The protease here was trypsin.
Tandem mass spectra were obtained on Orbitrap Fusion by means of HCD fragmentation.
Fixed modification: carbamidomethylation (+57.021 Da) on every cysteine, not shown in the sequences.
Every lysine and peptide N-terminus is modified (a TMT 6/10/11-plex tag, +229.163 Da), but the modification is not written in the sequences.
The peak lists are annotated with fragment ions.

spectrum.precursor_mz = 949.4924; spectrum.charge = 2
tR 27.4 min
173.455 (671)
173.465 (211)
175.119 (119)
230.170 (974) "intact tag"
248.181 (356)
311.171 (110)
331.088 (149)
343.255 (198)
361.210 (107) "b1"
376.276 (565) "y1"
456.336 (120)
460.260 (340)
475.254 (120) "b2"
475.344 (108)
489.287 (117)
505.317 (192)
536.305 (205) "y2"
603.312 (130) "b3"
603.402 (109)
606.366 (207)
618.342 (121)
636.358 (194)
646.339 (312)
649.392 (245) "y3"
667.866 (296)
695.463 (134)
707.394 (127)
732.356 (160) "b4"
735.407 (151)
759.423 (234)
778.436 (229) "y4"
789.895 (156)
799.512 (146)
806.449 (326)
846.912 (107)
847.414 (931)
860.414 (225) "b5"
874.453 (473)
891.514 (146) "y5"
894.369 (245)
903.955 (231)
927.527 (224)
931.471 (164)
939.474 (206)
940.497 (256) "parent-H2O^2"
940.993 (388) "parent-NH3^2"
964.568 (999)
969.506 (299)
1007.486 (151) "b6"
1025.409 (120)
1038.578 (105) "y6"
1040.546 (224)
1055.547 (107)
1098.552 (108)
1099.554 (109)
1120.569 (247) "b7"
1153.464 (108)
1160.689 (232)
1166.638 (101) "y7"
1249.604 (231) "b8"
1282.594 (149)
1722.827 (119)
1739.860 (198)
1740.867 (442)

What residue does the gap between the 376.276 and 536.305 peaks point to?
The step is 160.029; cysteine (C) with carbamidomethylation has residue mass 160.031 and matches it.

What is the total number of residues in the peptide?
Number of residues: 11.

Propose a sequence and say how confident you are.
MNQEQFIELCK [probable, 90%]